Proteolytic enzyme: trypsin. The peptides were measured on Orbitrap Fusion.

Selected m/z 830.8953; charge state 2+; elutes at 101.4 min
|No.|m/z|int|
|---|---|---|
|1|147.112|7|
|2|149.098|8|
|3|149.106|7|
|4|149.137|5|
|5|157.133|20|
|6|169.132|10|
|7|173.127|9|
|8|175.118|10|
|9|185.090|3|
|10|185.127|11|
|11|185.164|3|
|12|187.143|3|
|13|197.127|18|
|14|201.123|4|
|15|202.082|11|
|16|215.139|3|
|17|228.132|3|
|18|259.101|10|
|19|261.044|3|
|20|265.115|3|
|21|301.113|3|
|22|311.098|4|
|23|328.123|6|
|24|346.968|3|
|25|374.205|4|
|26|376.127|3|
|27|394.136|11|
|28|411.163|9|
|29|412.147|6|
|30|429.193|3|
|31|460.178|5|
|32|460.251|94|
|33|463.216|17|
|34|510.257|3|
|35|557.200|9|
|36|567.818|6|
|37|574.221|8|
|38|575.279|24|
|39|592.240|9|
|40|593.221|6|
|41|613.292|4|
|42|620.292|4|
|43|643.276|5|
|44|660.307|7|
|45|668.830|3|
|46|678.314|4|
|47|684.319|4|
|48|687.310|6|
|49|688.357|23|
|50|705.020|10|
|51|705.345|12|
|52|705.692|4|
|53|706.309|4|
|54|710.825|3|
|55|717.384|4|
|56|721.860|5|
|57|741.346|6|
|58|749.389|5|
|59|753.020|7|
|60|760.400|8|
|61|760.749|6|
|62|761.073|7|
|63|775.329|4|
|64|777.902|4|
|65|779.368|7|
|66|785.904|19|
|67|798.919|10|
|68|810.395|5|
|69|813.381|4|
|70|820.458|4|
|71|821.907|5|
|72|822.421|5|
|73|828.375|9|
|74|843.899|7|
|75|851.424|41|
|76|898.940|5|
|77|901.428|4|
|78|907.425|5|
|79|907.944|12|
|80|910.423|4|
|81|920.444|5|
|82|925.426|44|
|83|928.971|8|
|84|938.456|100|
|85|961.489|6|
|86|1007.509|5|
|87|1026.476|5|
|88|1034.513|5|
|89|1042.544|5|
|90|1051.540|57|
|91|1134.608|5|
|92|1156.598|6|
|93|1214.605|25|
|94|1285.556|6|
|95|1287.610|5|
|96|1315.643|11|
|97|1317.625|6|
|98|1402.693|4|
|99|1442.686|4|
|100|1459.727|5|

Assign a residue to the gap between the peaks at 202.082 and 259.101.
Measured gap 57.019 versus residue mass 57.021: a match to glycine (G).

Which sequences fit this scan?
SNGSTYLSYIDPTSR
Est. probability: 99%
Also possible: -

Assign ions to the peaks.
173.127 int(LS-CO), 175.118 y1, 201.123 int(LS), 202.082 b2, 259.101 b3, 328.123 b4-H2O, 460.251 y4, 575.279 y5, 592.240 b6-H2O, 593.221 b6-NH3, 688.357 y6, 706.309 b7-NH3, 851.424 y7, 920.444 y8-H2O, 938.456 y8, 1034.513 y9-NH3, 1051.540 y9, 1214.605 y10, 1315.643 y11, 1402.693 y12, 1442.686 y13-NH3

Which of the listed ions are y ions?
y1, y4, y5, y6, y7, y8, y9, y10, y11 and y12.

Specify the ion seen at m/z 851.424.
m/z 851.424 is identified as y7, representing the last 7 residues (YIDPTSR), charge 1+.